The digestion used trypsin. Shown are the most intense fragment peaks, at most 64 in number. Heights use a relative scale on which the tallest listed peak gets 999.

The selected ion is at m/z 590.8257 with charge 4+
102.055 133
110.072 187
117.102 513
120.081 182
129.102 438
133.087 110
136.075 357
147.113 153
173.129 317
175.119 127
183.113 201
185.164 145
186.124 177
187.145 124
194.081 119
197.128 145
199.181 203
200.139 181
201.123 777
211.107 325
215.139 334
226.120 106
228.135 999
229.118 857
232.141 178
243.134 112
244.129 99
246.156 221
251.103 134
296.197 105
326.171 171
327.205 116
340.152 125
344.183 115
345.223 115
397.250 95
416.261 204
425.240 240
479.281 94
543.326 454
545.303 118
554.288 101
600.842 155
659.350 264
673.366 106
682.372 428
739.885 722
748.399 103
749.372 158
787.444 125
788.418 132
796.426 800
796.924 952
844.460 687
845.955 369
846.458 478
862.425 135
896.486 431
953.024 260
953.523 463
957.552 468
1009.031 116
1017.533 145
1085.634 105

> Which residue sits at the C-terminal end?
Arginine (R)

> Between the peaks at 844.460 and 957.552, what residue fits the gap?
Gap of 113.092 observed, consistent with residue mass 113.084 for leucine or isoleucine (L/I).

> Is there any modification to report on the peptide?
No, none to report.

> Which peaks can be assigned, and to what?
175.119 [y1 +R], 232.141 [y2 +G], 345.223 [y3 +I], 416.261 [y4 +A], 545.303 [y5 +E], 659.350 [y6 +N], 787.444 [y7 +K], 844.460 [y8 +G], 957.552 [y9 +L], 479.281 [y9^2], 1085.634 [y10 +K], 543.326 [y10^2], 600.842 [y11^2 +D], 682.372 [y12^2 +Y], 739.885 [y13^2 +D], 796.426 [y14^2 +L], 845.955 [y15^2 +V], 896.486 [y16^2 +T], 953.024 [y17^2 +L], 1017.533 [y18^2 +E], 228.135 [b2 +VQ], 327.205 [b3 +V], 673.366 [y12-H2O^2], 1009.031 [y18-NH3^2], 211.107 [b2-NH3], 200.139 [a2], 173.129 [int(TV-CO)], 183.113 [int(TV-H2O)], 186.124 [int(GK)], 187.145 [int(LT-CO)], 197.128 [int(LT-H2O)], 201.123 [int(TV)], 215.139 [int(LT)], 229.118 [int(VE)], 243.134 [int(EL)], 244.129 [int(DK)], 326.171 [int(ELT-H2O)], 344.183 [int(ELT)], 102.055 [E immonium], 136.075 [Y immonium], 796.924 [y14^2 13C], 846.458 [y15^2 13C], 953.523 [y17^2 13C]

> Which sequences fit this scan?
VQVELTVLDYDKLGKNEAIGR
Est. probability: 0.99
Other contenders: none found

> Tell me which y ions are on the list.
y1, y2, y3, y4, y5, y6, y7, y8, y9, y10, y11, y12, y13, y14, y15, y16, y17 and y18.

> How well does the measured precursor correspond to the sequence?
Theory gives m/z 590.8260; the error is then -0.4 ppm.